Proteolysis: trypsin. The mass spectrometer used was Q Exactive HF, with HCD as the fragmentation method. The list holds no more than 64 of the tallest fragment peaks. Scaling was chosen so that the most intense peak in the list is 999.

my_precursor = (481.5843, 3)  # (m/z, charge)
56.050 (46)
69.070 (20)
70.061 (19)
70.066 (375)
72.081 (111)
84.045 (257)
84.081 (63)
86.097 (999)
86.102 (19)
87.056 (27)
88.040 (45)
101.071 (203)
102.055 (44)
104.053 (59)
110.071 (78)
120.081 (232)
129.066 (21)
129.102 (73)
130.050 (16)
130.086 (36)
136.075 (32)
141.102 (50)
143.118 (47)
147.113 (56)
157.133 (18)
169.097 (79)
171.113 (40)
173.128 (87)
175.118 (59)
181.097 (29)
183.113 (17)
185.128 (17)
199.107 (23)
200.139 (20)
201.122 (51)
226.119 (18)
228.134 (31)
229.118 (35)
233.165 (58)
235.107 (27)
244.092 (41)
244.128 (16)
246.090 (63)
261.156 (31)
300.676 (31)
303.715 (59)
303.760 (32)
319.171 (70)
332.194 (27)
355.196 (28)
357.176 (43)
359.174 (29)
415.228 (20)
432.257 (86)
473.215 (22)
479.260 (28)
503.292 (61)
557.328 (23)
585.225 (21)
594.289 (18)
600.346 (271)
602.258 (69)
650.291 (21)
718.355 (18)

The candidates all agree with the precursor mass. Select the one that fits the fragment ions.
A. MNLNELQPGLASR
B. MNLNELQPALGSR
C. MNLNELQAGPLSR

It's B: MNLNELQPALGSR.

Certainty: 99%
Fragment annotation: 70.066 P immonium, 84.045 E-H2O immonium, 86.097 L/I immonium, 87.056 N immonium, 101.071 Q immonium, 102.055 E immonium, 104.053 M immonium, 141.102 internal PA-CO, 143.118 internal LG-CO, 157.133 internal AL-CO, 169.097 internal PA, 171.113 internal LG, 175.118 y1+, 185.128 internal AL, 200.139 internal NL-CO, 226.119 internal QP, 228.134 internal NL, 244.092 internal NE, 246.090 b2+, 300.676 y6++, 319.171 y3+, 357.176 internal LNE, 359.174 b3+, 415.228 y4-NH3+, 432.257 y4+, 473.215 b4+, 503.292 y5+, 600.346 y6+, 602.258 b5+